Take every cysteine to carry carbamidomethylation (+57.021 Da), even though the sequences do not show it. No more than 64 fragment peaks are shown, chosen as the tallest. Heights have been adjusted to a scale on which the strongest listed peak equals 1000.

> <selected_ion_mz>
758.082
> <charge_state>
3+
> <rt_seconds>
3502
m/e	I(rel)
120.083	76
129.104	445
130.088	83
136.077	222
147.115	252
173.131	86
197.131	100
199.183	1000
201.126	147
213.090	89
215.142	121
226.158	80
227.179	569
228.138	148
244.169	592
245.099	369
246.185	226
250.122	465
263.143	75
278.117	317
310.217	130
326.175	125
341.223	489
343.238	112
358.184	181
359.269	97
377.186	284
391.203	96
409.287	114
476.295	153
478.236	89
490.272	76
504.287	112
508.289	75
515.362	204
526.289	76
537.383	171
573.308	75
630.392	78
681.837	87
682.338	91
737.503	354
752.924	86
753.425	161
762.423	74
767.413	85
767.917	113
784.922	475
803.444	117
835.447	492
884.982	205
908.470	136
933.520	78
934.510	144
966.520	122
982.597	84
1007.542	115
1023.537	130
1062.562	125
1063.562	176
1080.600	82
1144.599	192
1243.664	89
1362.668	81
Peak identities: 129.104 y1-H2O, 130.088 y1-NH3, 136.077 imm. Y, 147.115 y1, 173.131 int. VT-CO, 199.183 a2, 201.126 int. VT, 213.090 int. PD, 227.179 b2, 228.138 int. LN, 246.185 y2, 250.122 int. NY-CO, 263.143 int. YV, 278.117 int. NY, 326.175 int. PDI, 341.223 b3, 359.269 y3, 377.186 int. NYV, 391.203 int. LNY, 476.295 a4, 478.236 int. NYVT, 490.272 int. LNYV, 504.287 b4, 515.362 y5, 630.392 y6, 752.924 y14-CH4SO(2+), 784.922 y14(2+), 803.444 y15-CH4SO(2+), 835.447 y15(2+), 884.982 y16(2+), 908.470 y8, 934.510 y17-CH4SO(2+), 966.520 y17(2+), 1007.542 y9, 1023.537 y18(2+), 1063.562 b19(2+), 1080.600 y10-CH4SO, 1144.599 y10, 1243.664 y11
Top candidate: LLNYVTPDIVHVMM(ox)N(deam)GVIVK (tentative); alternatively LLNYVTPDIVHVM(ox)MN(deam)GVIVK (tentative)
Protein: Fe-S cluster assembly ATPase SufC (sufC, A0AAW9K147) | Protein positions: 207-226 | Taxon: Carnobacterium maltaromaticum

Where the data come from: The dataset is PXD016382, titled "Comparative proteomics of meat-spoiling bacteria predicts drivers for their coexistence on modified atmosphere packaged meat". The proteins had been digested by trypsin. MS2 spectra: HCD, acquired on Q Exactive HF-X.